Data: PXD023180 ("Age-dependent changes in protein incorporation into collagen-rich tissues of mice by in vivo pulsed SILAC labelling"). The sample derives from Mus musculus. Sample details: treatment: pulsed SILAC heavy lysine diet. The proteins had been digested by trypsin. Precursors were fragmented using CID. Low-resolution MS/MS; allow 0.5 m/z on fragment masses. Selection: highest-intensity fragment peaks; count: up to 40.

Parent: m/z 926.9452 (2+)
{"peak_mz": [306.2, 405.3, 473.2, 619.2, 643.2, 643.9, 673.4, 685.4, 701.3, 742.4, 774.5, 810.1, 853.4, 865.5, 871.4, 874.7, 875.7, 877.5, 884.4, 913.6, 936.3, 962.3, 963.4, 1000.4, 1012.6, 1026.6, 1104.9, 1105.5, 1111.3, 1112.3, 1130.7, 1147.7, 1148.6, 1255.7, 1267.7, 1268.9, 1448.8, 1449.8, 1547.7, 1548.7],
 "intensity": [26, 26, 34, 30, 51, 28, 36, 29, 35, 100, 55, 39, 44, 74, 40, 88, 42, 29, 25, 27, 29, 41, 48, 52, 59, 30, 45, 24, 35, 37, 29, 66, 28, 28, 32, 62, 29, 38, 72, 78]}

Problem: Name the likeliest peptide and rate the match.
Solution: DGDGKIGVEEFSTLVAES
Conf.: confident
Could also be: none close

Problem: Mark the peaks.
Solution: 306.2 = y3; 405.3 = y4; 473.2 = b5; 619.2 = y6; 643.2 = b7; 742.4 = b8; 774.5 = b15(2+) or y15-H2O(2+); 810.1 = b16(2+); 853.4 = y8; 871.4 = b9; 1000.4 = b10; 1111.3 = y10; 1267.7 = y12; 1448.8 = b14; 1547.7 = b15